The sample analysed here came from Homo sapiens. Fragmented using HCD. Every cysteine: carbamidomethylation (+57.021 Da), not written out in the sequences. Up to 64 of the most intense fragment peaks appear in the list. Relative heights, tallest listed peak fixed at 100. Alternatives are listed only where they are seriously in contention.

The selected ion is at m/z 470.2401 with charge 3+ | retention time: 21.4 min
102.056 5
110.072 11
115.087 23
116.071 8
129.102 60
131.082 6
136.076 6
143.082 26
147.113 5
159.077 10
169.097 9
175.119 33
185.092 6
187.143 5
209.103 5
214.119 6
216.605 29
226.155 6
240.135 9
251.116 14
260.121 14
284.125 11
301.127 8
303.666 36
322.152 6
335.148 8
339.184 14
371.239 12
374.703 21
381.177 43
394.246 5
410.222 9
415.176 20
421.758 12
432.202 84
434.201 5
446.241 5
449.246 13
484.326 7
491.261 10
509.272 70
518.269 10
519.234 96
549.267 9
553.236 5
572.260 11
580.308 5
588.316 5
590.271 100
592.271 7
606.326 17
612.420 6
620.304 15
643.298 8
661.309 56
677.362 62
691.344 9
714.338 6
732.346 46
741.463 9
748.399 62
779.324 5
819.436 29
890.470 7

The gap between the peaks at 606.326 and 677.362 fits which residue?
That is a gap of 71.036, so it matches alanine (A) (residue mass 71.037).

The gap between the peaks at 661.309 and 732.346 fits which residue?
Spacing 71.037 -> alanine (A), residue mass 71.037.

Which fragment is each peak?
175.119 = y1 +R; 335.148 = y2 +C; 432.202 = y3 +P; 216.605 = y3 2+; 519.234 = y4 +S; 260.121 = y4 2+; 590.271 = y5 +A; 661.309 = y6 +A; 732.346 = y7 +A; 226.155 = b2 +KP; 394.246 = b4 +PA; 509.272 = b5 +D; 606.326 = b6 +P; 303.666 = b6 2+; 677.362 = b7 +A; 339.184 = b7 2+; 748.399 = b8 +A; 374.703 = b8 2+; 819.436 = b9 +A; 410.222 = b9 2+; 890.470 = b10 +A; 415.176 = y3-NH3; 251.116 = y4-H2O 2+; 572.260 = y5-H2O; 643.298 = y6-H2O; 322.152 = y6-H2O 2+; 714.338 = y7-H2O; 491.261 = b5-H2O; 588.316 = b6-H2O; 115.087 = int AA-CO; 131.082 = int AS-CO; 143.082 = int AA; 159.077 = int AS; 169.097 = int PA; 185.092 = int SP; 214.119 = int AAA; 240.135 = int PAA; 284.125 = int PAD; 381.177 = int PPAD; 549.267 = int PPADPA

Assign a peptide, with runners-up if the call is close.
KPPADPAAAASPCR - 0.99

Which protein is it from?
Egl nine homolog 1 (EGLN1, Q9GZT9), residues 115 to 128.

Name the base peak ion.
The signal at m/z 590.271 is annotated y5: the last 5 residues (ASPCR), charge 1+.